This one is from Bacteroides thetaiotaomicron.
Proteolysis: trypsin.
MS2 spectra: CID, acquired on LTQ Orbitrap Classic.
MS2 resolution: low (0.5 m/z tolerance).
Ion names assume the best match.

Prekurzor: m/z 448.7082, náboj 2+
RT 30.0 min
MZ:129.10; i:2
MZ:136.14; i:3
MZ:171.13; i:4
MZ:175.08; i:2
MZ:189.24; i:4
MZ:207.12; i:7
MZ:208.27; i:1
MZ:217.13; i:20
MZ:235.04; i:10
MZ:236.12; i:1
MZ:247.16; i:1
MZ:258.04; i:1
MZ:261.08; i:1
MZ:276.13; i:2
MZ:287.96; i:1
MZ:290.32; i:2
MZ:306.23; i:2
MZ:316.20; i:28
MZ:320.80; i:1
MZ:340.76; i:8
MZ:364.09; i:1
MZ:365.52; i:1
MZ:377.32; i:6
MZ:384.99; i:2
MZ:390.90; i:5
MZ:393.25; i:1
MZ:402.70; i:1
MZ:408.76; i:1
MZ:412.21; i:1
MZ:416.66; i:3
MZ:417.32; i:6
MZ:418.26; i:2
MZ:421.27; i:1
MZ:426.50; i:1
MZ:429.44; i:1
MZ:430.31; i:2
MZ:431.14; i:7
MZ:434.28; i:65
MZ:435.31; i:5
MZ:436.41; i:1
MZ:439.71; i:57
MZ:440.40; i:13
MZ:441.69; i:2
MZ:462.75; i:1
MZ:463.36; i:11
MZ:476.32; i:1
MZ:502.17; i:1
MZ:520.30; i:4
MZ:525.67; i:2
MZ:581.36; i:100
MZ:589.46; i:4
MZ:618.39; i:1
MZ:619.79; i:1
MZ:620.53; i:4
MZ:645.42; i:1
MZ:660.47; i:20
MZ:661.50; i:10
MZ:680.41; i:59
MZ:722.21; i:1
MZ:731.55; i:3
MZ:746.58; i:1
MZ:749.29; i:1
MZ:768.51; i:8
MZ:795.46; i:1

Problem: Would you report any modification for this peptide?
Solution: No, there is none to report.

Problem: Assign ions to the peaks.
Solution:
175.08 y1+
189.24 a2+
217.13 b2+
316.20 b3+
340.76 y6++
377.32 y3+
417.32 y4-NH3+
418.26 y4-NH3+ M+1
434.28 y4+
439.71 prec-H2O++
463.36 b4+
520.30 b5+
581.36 y5+
589.46 b6-H2O+
680.41 y6+

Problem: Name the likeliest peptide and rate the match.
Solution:
  TDVFGSDR (0.99)

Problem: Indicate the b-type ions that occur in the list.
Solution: b2, b3, b4 and b5.

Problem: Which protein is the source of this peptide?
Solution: Glutamate decarboxylase (KQP59_06505, A0AA46UEJ4), residues 13 to 20 (not unique: other genes encoding it, 5).

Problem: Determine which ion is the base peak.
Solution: For m/z 581.36, the assignment is y5+: the last 5 residues (FGSDR), charge 1+.

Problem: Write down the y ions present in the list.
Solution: y1, y3, y4, y5 and y6.